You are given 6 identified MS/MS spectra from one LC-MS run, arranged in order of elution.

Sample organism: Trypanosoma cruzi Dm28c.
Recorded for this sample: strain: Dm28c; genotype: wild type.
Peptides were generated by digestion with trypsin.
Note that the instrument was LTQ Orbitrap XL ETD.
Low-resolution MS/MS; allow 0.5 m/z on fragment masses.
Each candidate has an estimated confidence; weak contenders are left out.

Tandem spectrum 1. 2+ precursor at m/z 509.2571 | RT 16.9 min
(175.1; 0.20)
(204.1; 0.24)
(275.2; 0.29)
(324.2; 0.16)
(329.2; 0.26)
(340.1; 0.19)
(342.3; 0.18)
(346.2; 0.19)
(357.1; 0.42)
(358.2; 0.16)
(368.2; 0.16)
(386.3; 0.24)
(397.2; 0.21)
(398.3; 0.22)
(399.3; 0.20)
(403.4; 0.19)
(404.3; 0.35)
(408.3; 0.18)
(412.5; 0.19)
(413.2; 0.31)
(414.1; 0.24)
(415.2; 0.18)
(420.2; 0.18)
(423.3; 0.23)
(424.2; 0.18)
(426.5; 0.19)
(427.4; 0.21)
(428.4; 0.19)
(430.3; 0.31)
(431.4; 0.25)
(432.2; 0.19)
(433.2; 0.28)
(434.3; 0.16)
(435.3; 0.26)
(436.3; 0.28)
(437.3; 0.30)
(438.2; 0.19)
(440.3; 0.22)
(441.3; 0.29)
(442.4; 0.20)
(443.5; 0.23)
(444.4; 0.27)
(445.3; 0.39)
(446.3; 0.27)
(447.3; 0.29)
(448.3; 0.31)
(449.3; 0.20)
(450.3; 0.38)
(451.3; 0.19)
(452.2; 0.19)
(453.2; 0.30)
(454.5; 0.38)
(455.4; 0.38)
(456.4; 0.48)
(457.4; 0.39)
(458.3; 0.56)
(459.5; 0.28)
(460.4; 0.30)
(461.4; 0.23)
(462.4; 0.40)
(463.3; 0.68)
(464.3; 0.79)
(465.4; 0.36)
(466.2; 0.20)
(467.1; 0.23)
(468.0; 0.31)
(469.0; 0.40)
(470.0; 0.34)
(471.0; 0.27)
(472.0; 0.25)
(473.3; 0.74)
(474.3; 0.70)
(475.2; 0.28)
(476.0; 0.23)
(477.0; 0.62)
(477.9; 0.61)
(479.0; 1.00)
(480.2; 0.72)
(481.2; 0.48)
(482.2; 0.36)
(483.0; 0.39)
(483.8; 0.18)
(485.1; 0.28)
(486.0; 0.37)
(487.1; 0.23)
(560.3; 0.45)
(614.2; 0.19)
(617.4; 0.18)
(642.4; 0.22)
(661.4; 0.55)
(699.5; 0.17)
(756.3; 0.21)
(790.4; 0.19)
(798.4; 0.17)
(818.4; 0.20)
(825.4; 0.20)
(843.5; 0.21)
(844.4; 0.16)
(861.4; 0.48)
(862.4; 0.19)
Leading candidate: RAETPSGGSR (99%)
Source protein: Protein kinase (TCDM_00502, V5DTI3); Location: 409-418
Peak assignments: 175.1: y1; 329.2: a3; 340.1: b3-NH3; 357.1: b3; 440.3: b4-H2O; 441.3: b4-NH3; 458.3: b4; 463.3: y5; 560.3: y6; 642.4: b6; 661.4: y7; 756.3: b8; 790.4: y8; 825.4: b9-H2O; 843.5: b9; 861.4: y9; 862.4: y9 M+1

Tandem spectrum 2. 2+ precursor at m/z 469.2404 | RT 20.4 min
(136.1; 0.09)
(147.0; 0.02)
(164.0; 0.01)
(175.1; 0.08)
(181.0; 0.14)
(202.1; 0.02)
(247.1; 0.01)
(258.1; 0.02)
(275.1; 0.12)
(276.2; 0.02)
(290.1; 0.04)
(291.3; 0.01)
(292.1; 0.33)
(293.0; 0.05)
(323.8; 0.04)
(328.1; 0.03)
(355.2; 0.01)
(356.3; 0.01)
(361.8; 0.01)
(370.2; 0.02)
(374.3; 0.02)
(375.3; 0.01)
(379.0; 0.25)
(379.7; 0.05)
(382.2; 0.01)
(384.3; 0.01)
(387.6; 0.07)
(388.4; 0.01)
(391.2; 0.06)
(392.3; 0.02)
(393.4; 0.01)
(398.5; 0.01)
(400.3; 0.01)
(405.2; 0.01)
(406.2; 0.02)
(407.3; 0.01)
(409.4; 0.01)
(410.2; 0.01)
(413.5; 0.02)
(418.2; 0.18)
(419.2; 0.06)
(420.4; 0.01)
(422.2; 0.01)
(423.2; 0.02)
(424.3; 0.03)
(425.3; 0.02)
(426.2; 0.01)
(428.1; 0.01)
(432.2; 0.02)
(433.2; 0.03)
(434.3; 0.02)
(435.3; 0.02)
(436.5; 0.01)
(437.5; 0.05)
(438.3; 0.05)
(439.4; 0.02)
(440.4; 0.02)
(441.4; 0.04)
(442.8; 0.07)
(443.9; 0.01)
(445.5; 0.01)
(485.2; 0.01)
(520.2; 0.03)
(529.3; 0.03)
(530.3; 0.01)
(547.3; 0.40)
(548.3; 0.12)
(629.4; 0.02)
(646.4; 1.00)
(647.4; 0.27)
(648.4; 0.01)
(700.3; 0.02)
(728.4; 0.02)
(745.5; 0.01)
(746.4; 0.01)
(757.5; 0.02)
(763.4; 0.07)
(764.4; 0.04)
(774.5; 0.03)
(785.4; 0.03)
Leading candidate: YQVEKDR (99%)
Source protein: C2 domain-containing protein (TCDM_11424, V5B4V3); Location: 596-602
Peak assignments: 175.1: y1; 275.1: b2-NH3; 290.1: y2; 292.1: b2; 323.8: y5^2; 379.0: y6-H2O^2; 391.2: b3; 392.3: b3 M+1; 418.2: y3; 419.2: y3 M+1; 520.2: b4; 529.3: y4-H2O; 547.3: y4; 548.3: y4 M+1; 646.4: y5; 647.4: y5 M+1; 763.4: b6; 764.4: b6 M+1; 774.5: y6

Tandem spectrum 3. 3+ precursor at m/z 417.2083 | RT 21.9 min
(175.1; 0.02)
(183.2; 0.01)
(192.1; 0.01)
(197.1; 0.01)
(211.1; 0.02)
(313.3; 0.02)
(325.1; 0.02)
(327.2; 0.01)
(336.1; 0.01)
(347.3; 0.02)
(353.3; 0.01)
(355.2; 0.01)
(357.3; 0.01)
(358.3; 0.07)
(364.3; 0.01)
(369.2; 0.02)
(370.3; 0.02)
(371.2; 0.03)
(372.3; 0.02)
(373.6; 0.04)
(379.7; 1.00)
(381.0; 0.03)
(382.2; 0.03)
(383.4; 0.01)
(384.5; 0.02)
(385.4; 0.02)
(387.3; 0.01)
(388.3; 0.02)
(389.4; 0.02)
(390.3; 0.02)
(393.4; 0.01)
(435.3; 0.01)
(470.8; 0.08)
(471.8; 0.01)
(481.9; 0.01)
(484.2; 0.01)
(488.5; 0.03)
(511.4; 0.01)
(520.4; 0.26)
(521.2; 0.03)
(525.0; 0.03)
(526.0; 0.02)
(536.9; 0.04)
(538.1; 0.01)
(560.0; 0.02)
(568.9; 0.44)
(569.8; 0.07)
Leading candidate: IPVAM(+15.99)THDGHR (99%)
Source protein: 40S ribosomal protein S4 (rpS4-3, O62594); Location: 133-143
Peak assignments: 175.1: y1; 211.1: b2; 369.2: y3; 379.7: y10^3; 470.8: y8^2; 520.4: y9^2; 568.9: y10^2

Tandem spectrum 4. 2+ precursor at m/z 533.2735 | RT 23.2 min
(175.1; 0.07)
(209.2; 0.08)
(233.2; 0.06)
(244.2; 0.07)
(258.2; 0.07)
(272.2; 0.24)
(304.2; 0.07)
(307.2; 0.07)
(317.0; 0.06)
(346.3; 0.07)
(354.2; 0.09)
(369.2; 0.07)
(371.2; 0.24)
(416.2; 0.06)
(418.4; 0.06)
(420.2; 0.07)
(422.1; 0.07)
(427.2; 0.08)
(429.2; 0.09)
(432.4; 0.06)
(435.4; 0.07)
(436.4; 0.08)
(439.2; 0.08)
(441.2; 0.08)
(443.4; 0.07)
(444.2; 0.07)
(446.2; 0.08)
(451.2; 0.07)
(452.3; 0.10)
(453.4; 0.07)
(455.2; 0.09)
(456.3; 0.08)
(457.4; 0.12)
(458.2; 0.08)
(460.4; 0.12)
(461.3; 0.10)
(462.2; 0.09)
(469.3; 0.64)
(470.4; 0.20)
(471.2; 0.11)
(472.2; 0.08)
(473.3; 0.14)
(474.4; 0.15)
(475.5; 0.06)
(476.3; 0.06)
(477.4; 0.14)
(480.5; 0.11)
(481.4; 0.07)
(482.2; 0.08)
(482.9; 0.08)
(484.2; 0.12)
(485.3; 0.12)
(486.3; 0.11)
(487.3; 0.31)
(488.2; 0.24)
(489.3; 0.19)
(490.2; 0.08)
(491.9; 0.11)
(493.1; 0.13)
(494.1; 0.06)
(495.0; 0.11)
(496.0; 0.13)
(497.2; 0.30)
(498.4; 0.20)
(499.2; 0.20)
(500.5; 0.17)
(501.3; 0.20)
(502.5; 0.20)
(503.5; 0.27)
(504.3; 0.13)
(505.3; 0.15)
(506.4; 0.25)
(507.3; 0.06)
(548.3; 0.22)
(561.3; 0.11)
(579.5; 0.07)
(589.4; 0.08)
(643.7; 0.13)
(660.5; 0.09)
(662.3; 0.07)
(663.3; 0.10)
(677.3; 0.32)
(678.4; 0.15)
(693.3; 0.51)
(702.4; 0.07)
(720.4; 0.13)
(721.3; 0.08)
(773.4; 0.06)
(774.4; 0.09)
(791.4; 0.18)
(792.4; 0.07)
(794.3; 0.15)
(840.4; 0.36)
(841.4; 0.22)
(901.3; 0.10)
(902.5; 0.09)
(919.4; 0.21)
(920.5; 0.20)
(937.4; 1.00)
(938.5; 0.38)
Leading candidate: KPYEAMAQK (99%)
Source protein: High mobility group protein (TCDM_04259, V5B1M8); Location: 248-256
Peak assignments: 209.2: b2-NH3; 258.2: y2-NH3; 346.3: y3; 371.2: b3-H2O; 469.3: y8^2; 477.4: y4; 548.3: y5; 589.4: b5; 677.3: y6; 678.4: y6 M+1; 702.4: b6-H2O; 720.4: b6; 721.3: b6 M+1; 773.4: b7-H2O; 791.4: b7; 792.4: b7 M+1; 840.4: y7; 841.4: y7 M+1; 901.3: b8-H2O; 919.4: b8; 937.4: y8; 938.5: y8 M+1

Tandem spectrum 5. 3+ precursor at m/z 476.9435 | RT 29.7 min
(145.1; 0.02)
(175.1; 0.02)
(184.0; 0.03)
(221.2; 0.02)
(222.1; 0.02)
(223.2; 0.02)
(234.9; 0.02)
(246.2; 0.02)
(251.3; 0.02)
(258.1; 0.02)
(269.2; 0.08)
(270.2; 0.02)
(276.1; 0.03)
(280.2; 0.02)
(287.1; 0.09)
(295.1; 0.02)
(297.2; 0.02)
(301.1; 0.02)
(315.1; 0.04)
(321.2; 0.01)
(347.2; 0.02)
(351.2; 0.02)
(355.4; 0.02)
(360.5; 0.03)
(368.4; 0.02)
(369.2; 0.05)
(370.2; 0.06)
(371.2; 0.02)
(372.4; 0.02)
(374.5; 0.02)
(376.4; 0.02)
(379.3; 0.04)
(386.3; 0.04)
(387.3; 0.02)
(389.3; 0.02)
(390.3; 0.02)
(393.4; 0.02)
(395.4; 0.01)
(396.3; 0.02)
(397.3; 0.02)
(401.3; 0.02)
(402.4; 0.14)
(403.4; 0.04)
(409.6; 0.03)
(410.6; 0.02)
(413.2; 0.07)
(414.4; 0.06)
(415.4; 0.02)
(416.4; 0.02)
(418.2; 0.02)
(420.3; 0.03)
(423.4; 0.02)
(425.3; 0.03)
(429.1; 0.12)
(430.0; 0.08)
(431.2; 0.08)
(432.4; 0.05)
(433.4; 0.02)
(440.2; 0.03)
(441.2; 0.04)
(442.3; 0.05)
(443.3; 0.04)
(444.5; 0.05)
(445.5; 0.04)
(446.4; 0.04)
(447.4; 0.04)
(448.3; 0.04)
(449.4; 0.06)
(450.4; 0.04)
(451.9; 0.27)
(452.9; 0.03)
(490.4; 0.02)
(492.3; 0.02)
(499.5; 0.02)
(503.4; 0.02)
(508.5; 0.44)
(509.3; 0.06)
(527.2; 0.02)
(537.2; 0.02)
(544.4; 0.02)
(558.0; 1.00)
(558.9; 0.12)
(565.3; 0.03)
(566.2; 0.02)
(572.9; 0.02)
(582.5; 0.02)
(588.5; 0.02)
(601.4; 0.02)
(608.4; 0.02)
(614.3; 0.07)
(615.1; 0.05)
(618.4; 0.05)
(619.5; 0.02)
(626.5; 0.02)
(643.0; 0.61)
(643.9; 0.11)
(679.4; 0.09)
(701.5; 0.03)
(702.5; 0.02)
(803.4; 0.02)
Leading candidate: GSGIVIVGKDEAKR (99%)
Peak assignments: 175.1: y1; 287.1: a4; 315.1: b4; 402.4: y7^2; 429.1: y12^3; 451.9: y8^2; 508.5: y9^2; 558.0: y10^2; 618.4: y5; 619.5: y5 M+1; 626.5: b7; 643.0: y12^2

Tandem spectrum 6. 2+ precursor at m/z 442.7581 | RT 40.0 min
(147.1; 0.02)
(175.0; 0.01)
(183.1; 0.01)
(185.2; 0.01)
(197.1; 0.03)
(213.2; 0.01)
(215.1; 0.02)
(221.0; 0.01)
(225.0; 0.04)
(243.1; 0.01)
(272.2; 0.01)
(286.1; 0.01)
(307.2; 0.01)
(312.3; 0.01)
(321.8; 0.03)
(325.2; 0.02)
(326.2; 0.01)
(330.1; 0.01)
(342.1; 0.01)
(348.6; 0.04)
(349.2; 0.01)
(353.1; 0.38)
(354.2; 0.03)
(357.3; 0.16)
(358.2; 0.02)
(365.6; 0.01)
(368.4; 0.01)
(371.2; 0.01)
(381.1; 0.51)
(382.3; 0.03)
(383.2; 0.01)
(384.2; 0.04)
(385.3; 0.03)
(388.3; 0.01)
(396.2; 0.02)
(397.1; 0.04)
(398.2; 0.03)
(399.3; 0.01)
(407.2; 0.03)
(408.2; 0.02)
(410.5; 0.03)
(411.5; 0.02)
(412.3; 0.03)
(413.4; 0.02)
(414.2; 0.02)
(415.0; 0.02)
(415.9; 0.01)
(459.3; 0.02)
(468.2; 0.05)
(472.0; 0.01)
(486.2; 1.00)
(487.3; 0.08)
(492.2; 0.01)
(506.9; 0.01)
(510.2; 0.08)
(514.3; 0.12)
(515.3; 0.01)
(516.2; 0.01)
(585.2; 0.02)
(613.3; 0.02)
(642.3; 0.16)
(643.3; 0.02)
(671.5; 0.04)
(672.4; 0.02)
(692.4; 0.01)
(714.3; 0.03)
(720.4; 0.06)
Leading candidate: ELGVEPIK (99%)
Source protein: Histidine ammonia-lyase (TCDM_05967, V5BD20); Location: 82-89
Peak assignments: 215.1: a2; 225.0: b2-H2O; 321.8: y6^2; 357.3: y3; 358.2: y3 M+1; 381.1: b4-H2O; 382.3: b4-H2O M+1; 468.2: y4-H2O; 486.2: y4; 487.3: y4 M+1; 510.2: b5-H2O; 585.2: y5; 642.3: y6; 643.3: y6 M+1; 720.4: b7-H2O